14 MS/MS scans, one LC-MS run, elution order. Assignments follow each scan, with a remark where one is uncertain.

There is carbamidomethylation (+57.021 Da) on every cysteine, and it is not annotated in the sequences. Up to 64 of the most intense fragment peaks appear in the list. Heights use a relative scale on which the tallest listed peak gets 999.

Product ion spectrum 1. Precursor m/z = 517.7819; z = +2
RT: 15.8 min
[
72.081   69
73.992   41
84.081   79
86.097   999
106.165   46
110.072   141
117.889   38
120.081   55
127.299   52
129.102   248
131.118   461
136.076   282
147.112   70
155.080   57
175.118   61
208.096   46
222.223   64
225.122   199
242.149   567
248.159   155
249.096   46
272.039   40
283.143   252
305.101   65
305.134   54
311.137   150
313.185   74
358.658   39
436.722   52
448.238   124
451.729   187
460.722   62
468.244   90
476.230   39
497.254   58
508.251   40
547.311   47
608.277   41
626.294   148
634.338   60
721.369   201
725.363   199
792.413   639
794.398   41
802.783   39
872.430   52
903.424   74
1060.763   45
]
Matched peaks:
imm L/I: 86.097
y(8): 792.413
b(2): 242.149
y(1)-H2O: 129.102
y(7): 721.369
b(2)-NH3: 225.122
y(9)-H2O²⁺: 451.729
y(2): 248.159
y(4): 448.238
imm K-NH3: 84.081
b(3): 313.185
y(1): 147.112
imm V: 72.081
y(6): 634.338
y(5): 547.311
Possible peptides:
1. LQASSVAETK at M+1, probability 99%
Chemical formula: C43H76N12O17
Monoisotopic mass: 1032.5451 Da
Precursor neutral mass: 1033.549 Da (M+1 peak)

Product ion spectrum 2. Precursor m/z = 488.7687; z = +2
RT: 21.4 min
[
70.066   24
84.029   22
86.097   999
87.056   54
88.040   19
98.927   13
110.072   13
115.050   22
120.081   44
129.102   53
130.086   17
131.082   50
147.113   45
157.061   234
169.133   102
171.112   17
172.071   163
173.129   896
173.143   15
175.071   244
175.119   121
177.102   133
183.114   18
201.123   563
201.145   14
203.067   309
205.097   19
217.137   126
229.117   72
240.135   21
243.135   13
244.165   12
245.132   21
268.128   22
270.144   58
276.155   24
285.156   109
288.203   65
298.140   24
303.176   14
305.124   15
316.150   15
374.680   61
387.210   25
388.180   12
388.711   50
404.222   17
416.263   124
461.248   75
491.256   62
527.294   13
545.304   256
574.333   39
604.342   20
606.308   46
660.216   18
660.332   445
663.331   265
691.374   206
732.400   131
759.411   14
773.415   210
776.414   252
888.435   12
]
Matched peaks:
imm L/I: 86.097
y(7): 691.374
b(2): 172.071
y(1): 175.119
b(3): 285.156
y(5): 491.256
a(1): 87.056
b(3)-NH3: 268.128
y(6): 604.342
y(4): 404.222
y(3): 303.176
Possible peptides:
1. NGISLSTGAR at M+1, probability 90%
2. SILGGSSVEK, probability 10%
Different peptides fit this precursor.
Chemical formula: C39H70N14O15
Monoisotopic mass: 974.5145 Da
Precursor neutral mass: 975.523 Da (M+1 peak)

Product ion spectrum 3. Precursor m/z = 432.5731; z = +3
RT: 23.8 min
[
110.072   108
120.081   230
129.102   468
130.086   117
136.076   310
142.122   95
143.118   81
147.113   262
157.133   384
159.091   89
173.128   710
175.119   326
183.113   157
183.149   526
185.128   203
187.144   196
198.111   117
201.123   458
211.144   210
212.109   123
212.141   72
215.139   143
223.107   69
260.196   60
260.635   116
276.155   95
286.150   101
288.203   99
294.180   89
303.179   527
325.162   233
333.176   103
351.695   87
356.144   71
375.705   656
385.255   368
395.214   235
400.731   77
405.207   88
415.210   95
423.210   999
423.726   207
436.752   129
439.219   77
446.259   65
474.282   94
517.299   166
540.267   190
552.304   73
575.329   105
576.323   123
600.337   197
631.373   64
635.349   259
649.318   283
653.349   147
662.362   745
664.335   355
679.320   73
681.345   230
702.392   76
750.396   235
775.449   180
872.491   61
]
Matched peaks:
b(3): 423.210
y(5): 662.362
y(1): 175.119
a(3): 395.214
y(6): 775.449
y(7)²⁺: 436.752
b(3)²⁺: 212.109
b(4)²⁺: 260.635
imm H: 110.072
y(4): 575.329
b(2): 286.150
y(2): 288.203
y(3): 474.282
imm W: 159.091
y(7): 872.491
Possible peptides:
1. REHPLSTWIR at M+1, probability 99%
Chemical formula: C58H91N19O15
Monoisotopic mass: 1293.6942 Da
Precursor neutral mass: 1294.697 Da (M+1 peak)

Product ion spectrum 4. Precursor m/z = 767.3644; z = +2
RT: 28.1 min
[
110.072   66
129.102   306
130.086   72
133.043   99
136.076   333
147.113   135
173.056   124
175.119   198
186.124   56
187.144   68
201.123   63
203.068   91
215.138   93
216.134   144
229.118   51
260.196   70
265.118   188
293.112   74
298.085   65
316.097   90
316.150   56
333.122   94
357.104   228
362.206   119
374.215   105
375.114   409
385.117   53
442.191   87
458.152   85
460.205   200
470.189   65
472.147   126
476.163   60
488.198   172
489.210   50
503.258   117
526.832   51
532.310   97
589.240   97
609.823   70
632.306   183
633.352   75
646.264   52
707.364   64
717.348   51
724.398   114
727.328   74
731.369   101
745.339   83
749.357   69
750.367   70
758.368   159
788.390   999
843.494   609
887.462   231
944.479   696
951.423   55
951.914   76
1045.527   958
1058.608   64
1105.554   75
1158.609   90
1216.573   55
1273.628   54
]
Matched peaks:
y(7): 788.390
y(10): 1045.527
y(9): 944.479
b(4): 375.114
y(8): 887.462
b(4)-H2O: 357.104
a(5): 460.205
y(1): 175.119
y(5): 632.306
b(5): 488.198
b(2): 173.056
y(4): 503.258
y(3): 374.215
y(6): 731.369
b(6): 589.240
int(IT): 215.138
int(DS): 203.068
y(11): 1158.609
b(8): 745.339
b(8)-H2O: 727.328
int(IT-CO): 187.144
b(5)-H2O: 470.189
int(DI-CO): 201.123
int(SDI): 316.150
y(12): 1273.628
b(7): 646.264
int(DI): 229.118
Possible peptides:
1. GDSDITGVGVEEAQR at M+1, probability 99%
Chemical formula: C61H101N19O27
Monoisotopic mass: 1531.7114 Da
Precursor neutral mass: 1532.714 Da (M+1 peak)

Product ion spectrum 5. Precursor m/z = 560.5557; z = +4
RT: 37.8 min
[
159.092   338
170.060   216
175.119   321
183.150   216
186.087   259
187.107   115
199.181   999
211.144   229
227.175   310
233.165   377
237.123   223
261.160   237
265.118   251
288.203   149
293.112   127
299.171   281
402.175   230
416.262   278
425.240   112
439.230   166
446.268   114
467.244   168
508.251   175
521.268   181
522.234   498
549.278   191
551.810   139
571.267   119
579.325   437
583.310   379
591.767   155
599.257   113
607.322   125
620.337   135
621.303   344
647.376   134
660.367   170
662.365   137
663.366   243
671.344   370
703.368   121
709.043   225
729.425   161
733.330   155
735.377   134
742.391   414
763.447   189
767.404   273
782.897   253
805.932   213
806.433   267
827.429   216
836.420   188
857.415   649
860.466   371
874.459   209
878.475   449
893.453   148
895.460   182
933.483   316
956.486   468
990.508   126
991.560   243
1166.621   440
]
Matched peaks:
a(2): 199.181
y(6): 857.415
y(7): 956.486
y(9): 1166.621
y(4): 579.325
y(5): 742.391
y(14)³⁺: 583.310
y(16)³⁺: 671.344
y(1): 175.119
b(2): 227.175
y(3): 416.262
y(13)²⁺ M+1: 806.433
int(TYH): 402.175
y(17)³⁺: 709.043
y(13)²⁺: 805.932
y(14)²⁺: 874.459
y(2): 288.203
int(PLVD): 425.240
Possible peptides:
1. LLTYHSQTKPLVDYYQIR at M+1, probability 99%
Chemical formula: C104H160N26O29
Monoisotopic mass: 2237.1845 Da
Precursor neutral mass: 2238.194 Da (M+1 peak)

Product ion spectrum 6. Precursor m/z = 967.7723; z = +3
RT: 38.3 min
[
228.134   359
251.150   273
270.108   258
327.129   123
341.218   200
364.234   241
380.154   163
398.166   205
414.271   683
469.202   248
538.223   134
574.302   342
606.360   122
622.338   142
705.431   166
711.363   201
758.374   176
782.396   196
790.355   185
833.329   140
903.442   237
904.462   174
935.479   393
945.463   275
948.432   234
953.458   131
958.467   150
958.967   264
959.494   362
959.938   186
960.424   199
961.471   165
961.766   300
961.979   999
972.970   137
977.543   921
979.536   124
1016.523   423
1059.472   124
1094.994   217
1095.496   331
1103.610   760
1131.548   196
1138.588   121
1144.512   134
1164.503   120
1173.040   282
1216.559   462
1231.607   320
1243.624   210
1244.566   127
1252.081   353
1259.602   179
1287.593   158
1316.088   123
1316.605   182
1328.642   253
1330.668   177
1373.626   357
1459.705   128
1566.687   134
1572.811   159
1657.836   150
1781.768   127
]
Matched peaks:
y(4): 414.271
y(22)²⁺: 1216.559
int(GVA): 228.134
y(26)²⁺: 1373.626
y(23)²⁺: 1252.081
y(5): 574.302
b(22)²⁺: 1095.496
precursor-NH3³⁺: 961.766
y(21)²⁺: 1173.040
y(8): 945.463
b(3): 270.108
b(6): 469.202
y(27)³⁺: 948.432
y(19)²⁺: 1094.994
b(5): 398.166
y(6): 711.363
y(7): 782.396
y(9): 1131.548
y(16)²⁺: 959.938
b(15)-H2O: 1316.605
y(11): 1259.602
b(5)-H2O: 380.154
y(24)²⁺: 1287.593
y(13): 1566.687
y(20)²⁺: 1144.512
b(7)-H2O: 538.223
y(15): 1781.768
y(18)²⁺: 1059.472
b(4): 327.129
y(25)²⁺: 1316.088
Possible peptides:
1. GPN[Deamidated]GAASGVAAQHSQCFGAWYAHCPGLK at M+1, probability 90%
Chemical formula: C126H182N38O38S2
Monoisotopic mass: 2899.2919 Da
Precursor neutral mass: 2900.295 Da (M+1 peak)

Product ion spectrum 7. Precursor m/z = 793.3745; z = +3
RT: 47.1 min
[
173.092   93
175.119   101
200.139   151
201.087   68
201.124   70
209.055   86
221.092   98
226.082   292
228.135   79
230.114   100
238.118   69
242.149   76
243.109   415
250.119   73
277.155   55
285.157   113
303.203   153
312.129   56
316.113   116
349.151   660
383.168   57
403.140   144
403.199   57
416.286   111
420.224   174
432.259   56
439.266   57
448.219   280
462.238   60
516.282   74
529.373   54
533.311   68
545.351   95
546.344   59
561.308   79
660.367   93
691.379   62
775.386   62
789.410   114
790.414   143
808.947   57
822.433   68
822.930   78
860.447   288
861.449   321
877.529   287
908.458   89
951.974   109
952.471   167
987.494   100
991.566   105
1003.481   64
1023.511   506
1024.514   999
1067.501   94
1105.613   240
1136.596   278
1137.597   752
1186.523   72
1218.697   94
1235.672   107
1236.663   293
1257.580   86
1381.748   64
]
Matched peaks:
b(2): 243.109
b(2)-NH3: 226.082
y(8): 877.529
y(10): 1105.613
y(17)²⁺ M+1: 952.471
y(3): 303.203
b(3): 403.140
y(4): 416.286
y(17)²⁺: 951.974
y(9): 991.566
y(18)²⁺: 987.494
y(19)²⁺: 1067.501
y(11): 1218.697
y(16)²⁺: 908.458
y(14)²⁺ M+1: 822.930
y(14)²⁺: 822.433
y(12): 1381.748
y(12)²⁺: 691.379
y(8)²⁺: 439.266
y(5): 529.373
Possible peptides:
1. NQCASGDFDYINNPNHILGVK at M+2, probability 99%
Chemical formula: C102H154N30O34S
Monoisotopic mass: 2375.0964 Da
Precursor neutral mass: 2377.102 Da (M+2 peak)

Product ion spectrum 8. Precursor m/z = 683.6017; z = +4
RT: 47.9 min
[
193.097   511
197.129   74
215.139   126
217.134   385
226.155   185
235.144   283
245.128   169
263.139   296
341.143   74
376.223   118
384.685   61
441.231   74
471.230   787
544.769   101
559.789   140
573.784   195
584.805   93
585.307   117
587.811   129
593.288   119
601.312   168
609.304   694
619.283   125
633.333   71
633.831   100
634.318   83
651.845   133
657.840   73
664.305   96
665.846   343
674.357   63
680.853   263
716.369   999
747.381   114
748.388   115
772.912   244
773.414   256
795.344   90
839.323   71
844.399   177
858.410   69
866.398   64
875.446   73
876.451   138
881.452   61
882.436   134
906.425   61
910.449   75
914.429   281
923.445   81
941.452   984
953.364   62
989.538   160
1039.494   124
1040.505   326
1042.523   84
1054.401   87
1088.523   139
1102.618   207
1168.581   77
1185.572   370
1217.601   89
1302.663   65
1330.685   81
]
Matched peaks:
b(13)²⁺: 716.369
y(9): 941.452
y(9)²⁺: 471.230
int(PF-CO): 217.134
y(11): 1185.572
b(12)²⁺: 680.853
b(14)²⁺ M+1: 773.414
b(14)²⁺: 772.912
y(8): 844.399
int(PF): 245.128
y(5): 601.312
y(10): 1088.523
b(11)²⁺: 587.811
b(2): 215.139
y(11)²⁺: 593.288
y(10)²⁺: 544.769
y(9)-H2O: 923.445
b(22)-NH3²⁺: 1168.581
int(PGAD): 341.143
b(2)-H2O: 197.129
y(24)⁴⁺: 657.840
Possible peptides:
1. TLPHRPCVVGGWALPFPGADHSVMK at M+2, probability 90%
Chemical formula: C124H189N35O31S2
Monoisotopic mass: 2728.3730 Da
Precursor neutral mass: 2730.378 Da (M+2 peak)

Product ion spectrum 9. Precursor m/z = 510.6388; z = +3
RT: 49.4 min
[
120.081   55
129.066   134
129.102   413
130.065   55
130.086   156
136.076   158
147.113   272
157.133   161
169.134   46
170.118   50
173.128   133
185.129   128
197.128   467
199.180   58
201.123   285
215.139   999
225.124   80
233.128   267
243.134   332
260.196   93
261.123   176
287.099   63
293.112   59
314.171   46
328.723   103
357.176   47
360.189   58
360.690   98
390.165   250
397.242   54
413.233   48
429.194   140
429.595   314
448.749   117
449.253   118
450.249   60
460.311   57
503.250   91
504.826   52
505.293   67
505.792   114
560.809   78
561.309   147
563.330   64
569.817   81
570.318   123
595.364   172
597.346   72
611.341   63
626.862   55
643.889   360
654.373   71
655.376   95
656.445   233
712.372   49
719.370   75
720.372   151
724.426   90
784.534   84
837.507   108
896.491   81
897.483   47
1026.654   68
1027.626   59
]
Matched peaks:
a(2): 215.139
y(1)-H2O: 129.102
y(11)²⁺: 643.889
b(2): 243.134
y(11)³⁺: 429.595
y(1): 147.113
int(PYE): 390.165
y(10)²⁺: 595.364
imm Y: 136.076
y(1)-NH3: 130.086
b(10)-H2O²⁺ M+1: 570.318
y(6)²⁺: 328.723
y(2): 260.196
b(4): 503.250
y(7): 784.534
b(10)-H2O²⁺: 569.817
b(2)-H2O: 225.124
y(9): 1026.654
y(4): 460.311
y(10)³⁺: 397.242
y(9)-H2O²⁺: 504.826
Possible peptides:
1. EIPYEIKPVSLIK at M+1, probability 99%
Chemical formula: C73H121N15O20
Monoisotopic mass: 1527.8912 Da
Precursor neutral mass: 1528.895 Da (M+1 peak)

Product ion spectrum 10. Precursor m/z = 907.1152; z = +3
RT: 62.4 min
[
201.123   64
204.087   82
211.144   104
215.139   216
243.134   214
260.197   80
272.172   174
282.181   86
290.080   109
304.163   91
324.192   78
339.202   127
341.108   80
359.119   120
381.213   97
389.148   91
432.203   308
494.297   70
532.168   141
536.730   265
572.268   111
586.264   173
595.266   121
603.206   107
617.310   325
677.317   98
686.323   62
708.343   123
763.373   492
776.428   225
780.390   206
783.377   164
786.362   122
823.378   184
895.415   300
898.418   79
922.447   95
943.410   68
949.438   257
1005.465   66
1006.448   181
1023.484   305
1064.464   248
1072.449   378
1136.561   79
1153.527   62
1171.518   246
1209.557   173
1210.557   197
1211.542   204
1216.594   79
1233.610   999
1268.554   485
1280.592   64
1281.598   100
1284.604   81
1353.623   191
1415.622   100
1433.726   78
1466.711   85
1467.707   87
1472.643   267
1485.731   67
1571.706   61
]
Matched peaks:
y(11): 1233.610
b(9): 1072.449
y(11)²⁺: 617.310
y(9): 1023.484
y(8): 895.415
b(9)²⁺: 536.730
b(10): 1171.518
y(7): 780.390
b(12)-H2O: 1353.623
y(9)-NH3: 1006.448
b(10)²⁺: 586.264
b(7): 783.377
int(PIQ): 339.202
int(CE): 290.080
int(LP): 211.144
b(12)-H2O²⁺: 677.317
int(VCE): 389.148
b(13)-NH3: 1467.707
b(13)-H2O: 1466.711
b(11): 1284.604
y(2): 260.197
y(11)-NH3: 1216.594
y(10): 1136.561
y(13): 1433.726
y(4): 494.297
b(8): 943.410
y(9)-H2O: 1005.465
int(TV): 201.123
b(12)²⁺: 686.323
Possible peptides:
1. ANHPYTVCEVISLPIQN[Deamidated]GNDAYLK at M+2, probability 90%
Chemical formula: C120H185N31O39S
Monoisotopic mass: 2716.3167 Da
Precursor neutral mass: 2718.324 Da (M+2 peak)

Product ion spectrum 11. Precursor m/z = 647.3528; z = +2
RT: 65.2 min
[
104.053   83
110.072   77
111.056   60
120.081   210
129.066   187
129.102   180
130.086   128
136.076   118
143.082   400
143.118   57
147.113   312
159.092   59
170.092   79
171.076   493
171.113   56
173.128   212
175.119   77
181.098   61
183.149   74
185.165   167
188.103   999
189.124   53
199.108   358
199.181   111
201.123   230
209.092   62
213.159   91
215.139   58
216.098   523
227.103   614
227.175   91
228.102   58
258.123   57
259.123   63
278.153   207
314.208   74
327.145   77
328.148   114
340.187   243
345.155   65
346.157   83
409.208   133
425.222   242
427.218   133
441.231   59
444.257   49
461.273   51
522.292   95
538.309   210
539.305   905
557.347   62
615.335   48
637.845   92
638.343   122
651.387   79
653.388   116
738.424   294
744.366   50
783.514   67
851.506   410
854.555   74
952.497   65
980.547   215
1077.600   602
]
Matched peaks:
a(2): 188.103
y(9)²⁺: 539.305
int(PE): 227.103
y(9): 1077.600
b(2): 216.098
y(7): 851.506
int(TP): 199.108
y(1): 147.113
y(6): 738.424
int(PEL): 340.187
y(3): 425.222
int(LS): 201.123
y(8): 980.547
int(LS-CO): 173.128
imm F: 120.081
y(4): 538.309
y(2): 278.153
y(1)-H2O: 129.102
int(PELS): 427.218
y(1)-NH3: 130.086
precursor-NH3²⁺: 638.343
int(PELSIL): 653.388
int(TPE): 328.148
int(IL-CO): 199.181
precursor-H2O²⁺: 637.845
int(IL): 227.175
imm M: 104.053
y(5): 651.387
int(LSI): 314.208
int(PE-H2O): 209.092
int(TP-H2O): 181.098
int(TPEL): 441.231
int(TP-CO): 171.113
int(SILF): 461.273
Possible peptides:
1. NTPELSILFMK at M+1, probability 99%
Chemical formula: C59H97N13O17S
Monoisotopic mass: 1291.6846 Da
Precursor neutral mass: 1292.691 Da (M+1 peak)

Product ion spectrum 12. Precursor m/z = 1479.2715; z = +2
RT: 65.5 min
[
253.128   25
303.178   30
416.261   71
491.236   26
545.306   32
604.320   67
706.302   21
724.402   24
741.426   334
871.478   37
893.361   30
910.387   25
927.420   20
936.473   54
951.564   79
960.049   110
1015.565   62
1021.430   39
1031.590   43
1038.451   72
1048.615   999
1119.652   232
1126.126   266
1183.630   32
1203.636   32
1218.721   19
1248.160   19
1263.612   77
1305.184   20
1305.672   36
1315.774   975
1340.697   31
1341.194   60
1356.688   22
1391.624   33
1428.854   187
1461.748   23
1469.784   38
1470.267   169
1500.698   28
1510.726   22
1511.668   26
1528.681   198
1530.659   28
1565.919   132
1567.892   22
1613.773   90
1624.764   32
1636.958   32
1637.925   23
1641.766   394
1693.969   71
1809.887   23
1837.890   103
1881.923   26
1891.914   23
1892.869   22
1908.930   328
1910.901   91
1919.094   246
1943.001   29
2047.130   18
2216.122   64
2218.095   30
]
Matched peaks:
y(9): 1048.615
y(12): 1315.774
b(15): 1641.766
y(6): 741.426
b(18): 1908.930
y(21)²⁺: 1126.126
y(18): 1919.094
y(10): 1119.652
b(14): 1528.681
y(13): 1428.854
precursor-NH3²⁺: 1470.267
y(14): 1565.919
y(18)²⁺: 960.049
b(17): 1837.890
a(15): 1613.773
y(8): 951.564
b(9): 1038.451
y(16): 1693.969
y(3): 416.261
int(PQGAHL): 604.320
b(21): 2216.122
y(19)-NH3²⁺: 1015.565
y(25)²⁺ M+1: 1341.194
y(9)-NH3: 1031.590
b(9)-NH3: 1021.430
precursor-H2O²⁺: 1469.784
b(13): 1391.624
y(22)²⁺: 1183.630
y(4): 545.306
y(15): 1636.958
b(15)-NH3: 1624.764
y(25)²⁺: 1340.697
b(8)-NH3: 893.361
y(2): 303.178
b(14)-NH3: 1511.668
int(PQGAH): 491.236
b(8): 910.387
y(6)-NH3: 724.402
a(17): 1809.887
b(18)-NH3: 1891.914
b(6): 706.302
y(24)²⁺: 1305.184
y(11): 1218.721
y(23)²⁺: 1248.160
y(19): 2047.130
Possible peptides:
1. YIANEDGFQPQGAHLPVAPPIPVEIQR at M+1, probability 99%
Chemical formula: C135H206N36O39
Monoisotopic mass: 2955.5243 Da
Precursor neutral mass: 2956.528 Da (M+1 peak)

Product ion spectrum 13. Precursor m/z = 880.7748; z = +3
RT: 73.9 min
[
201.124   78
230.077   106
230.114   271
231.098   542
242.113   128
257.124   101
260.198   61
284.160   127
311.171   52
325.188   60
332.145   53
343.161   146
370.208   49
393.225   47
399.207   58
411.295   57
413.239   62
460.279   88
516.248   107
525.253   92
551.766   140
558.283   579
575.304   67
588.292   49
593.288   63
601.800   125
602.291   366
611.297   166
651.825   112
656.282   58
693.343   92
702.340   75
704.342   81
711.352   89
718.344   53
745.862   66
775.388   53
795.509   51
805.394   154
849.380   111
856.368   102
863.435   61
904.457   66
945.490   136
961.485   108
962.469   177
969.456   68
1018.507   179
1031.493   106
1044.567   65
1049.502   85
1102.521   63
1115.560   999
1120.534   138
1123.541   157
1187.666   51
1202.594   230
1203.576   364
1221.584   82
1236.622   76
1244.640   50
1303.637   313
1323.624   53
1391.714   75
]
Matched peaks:
y(5)-NH3: 558.283
b(12)-H2O: 1203.576
y(10): 1018.507
b(9): 962.469
y(7): 805.394
b(11): 1120.534
b(8): 849.380
y(9): 961.485
b(10)-H2O: 1031.493
y(4): 460.279
b(10): 1049.502
b(12): 1221.584
y(6): 704.342
y(5): 575.304
y(8): 904.457
b(11)-H2O: 1102.521
y(2): 260.198
b(4): 399.207
Possible peptides:
1. MPGITSFDLSATVTSP[Oxidation]GGVTEDAEIK at M+1, probability 55%
2. M[Oxidation]PGITSFDLSATVTSPGGVTEDAEIK at M+1, probability 20%
3. MP[Oxidation]GITSFDLSATVTSPGGVTEDAEIK at M+1, probability 10%
Positional isomers that this scan does not fully resolve.
Precursor neutral mass: 2639.303 Da (M+1 peak)

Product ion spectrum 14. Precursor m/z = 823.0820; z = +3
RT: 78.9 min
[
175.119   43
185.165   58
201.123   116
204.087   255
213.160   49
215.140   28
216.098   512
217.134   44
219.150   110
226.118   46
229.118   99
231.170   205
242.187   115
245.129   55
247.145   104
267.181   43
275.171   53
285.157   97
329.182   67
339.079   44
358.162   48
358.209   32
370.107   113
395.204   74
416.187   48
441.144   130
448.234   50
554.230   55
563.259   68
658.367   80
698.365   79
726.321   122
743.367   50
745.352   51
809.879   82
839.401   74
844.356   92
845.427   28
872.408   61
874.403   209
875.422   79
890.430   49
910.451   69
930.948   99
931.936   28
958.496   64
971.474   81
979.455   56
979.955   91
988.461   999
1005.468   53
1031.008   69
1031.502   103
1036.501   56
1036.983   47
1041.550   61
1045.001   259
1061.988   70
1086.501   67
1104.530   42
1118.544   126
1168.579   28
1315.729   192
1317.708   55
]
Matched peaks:
b(16)²⁺: 988.461
b(17)²⁺: 1045.001
b(14)²⁺: 874.403
y(2): 231.170
b(18)²⁺: 1118.544
b(6)-NH3: 726.321
int(EV-CO): 201.123
b(2): 242.187
int(FV-CO): 219.150
int(FV): 247.145
int(EV): 229.118
b(15)²⁺: 930.948
b(16)-NH3²⁺: 979.955
b(13)²⁺: 809.879
b(8): 971.474
b(9): 1086.501
b(7): 872.408
b(17)-NH3²⁺: 1036.501
b(16)-H2O²⁺: 979.455
b(12)²⁺: 745.352
b(6): 743.367
y(2)-H2O: 213.160
int(ELD): 358.162
y(18)-NH3²⁺: 1104.530
y(19)-NH3²⁺: 1168.579
Possible peptides:
1. LKQEEDEVDKQFEELDIFVI at M+1, probability 99%
Chemical formula: C111H172N24O39
Monoisotopic mass: 2465.2214 Da
Precursor neutral mass: 2466.224 Da (M+1 peak)

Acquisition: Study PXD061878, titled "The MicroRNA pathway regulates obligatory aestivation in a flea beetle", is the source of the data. The sample under study is from Psylliodes chrysocephalus. Proteolytic enzyme: trypsin. MS instrument: Q Exactive | fragmentation: HCD.